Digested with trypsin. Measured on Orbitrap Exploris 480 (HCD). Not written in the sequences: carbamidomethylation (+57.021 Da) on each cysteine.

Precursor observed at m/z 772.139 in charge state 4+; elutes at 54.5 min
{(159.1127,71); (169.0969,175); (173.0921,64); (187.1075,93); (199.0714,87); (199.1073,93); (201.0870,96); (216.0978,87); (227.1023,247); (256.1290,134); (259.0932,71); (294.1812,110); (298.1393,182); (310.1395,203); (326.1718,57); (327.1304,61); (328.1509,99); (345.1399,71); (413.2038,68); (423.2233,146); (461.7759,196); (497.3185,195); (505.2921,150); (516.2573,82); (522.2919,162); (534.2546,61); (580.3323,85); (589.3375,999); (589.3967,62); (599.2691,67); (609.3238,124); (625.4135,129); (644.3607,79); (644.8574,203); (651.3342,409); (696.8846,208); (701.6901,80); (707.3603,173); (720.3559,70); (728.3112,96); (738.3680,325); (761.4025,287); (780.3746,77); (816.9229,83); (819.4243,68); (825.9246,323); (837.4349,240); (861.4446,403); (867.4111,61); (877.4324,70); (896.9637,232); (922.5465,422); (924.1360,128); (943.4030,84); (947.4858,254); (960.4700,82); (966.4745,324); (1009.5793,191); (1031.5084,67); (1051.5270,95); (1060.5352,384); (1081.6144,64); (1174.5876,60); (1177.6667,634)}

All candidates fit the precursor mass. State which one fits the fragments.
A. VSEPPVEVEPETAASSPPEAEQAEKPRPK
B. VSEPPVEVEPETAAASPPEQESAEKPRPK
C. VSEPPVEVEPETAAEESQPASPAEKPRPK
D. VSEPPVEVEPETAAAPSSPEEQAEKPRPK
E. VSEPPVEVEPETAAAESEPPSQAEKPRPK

Candidate C. Totals of matched b and y ions: 16 for A, 16 for B, 24 for C, 16 for D and 16 for E.

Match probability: 0.99
Assignments: 159.1127 is a2 | 169.0969 is b2-H2O | 173.0921 is int(TA) | 187.1075 is b2 | 199.1073 is int(EP-CO) | 201.0870 is int(AE) | 216.0978 is int(SQ) | 227.1023 is int(EP) | 256.1290 is int(PAS) | 259.0932 is int(EE) | 294.1812 is int(PPV) | 298.1393 is b3-H2O | 310.1395 is int(PET-H2O) | 326.1718 is int(PVE) | 327.1304 is int(ESQ-H2O) | 328.1509 is int(PET) | 345.1399 is int(ESQ) | 413.2038 is b4 | 423.2233 is int(EPPV) | 461.7759 is y8++ | 497.3185 is y4 | 505.2921 is y9++ | 522.2919 is int(PPVEV) | 580.3323 is y11-H2O++ | 589.3375 is y11++ | 599.2691 is int(PETAAE) | 609.3238 is b6 | 625.4135 is y5 | 644.3607 is y12-H2O++ | 644.8574 is y12-NH3++ | 651.3342 is int(PPVEVE) | 696.8846 is y13++ | 707.3603 is y20+++ | 720.3559 is b7-H2O | 738.3680 is b7 | 761.4025 is y14++ | 816.9229 is y15-H2O++ | 819.4243 is b8-H2O | 825.9246 is y15++ | 837.4349 is b8 | 861.4446 is y16++ | 896.9637 is y17++ | 922.5465 is y8 | 924.1360 is y26+++ | 947.4858 is y18++ | 966.4745 is b9 | 1009.5793 is y9 | 1051.5270 is y20-H2O++ | 1060.5352 is y20++ | 1174.5876 is y22++ | 1177.6667 is y11